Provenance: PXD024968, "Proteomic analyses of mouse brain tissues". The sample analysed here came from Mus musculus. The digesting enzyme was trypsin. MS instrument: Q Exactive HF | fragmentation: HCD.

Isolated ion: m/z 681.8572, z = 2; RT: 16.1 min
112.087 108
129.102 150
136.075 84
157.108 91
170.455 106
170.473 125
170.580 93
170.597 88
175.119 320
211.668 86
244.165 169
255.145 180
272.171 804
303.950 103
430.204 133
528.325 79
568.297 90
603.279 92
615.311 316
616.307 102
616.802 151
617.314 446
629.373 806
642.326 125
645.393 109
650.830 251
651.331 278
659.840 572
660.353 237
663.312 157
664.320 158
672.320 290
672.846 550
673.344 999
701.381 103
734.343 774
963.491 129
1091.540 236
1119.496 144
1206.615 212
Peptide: INQQLDTKQPR plus a sodium ion in place of a proton (+21.982 Da), site not determined (confidence 90%)
Measured neutral mass: 1361.700 Da
Peak assignments: 112.087 (immonium R-NH3); 157.108 (y1-H2O); 175.119 (y1); 255.145 (y2-NH3); 272.171 (y2); 528.325 (y4); 568.297 (y9(2+)); 616.307 (y10-H2O(2+)); 616.802 (y10-NH3(2+)); 629.373 (y5); 672.846 (prec-H2O(2+)); 673.344 (prec-NH3(2+)); 734.343 (b6); 963.491 (b8); 1091.540 (b9)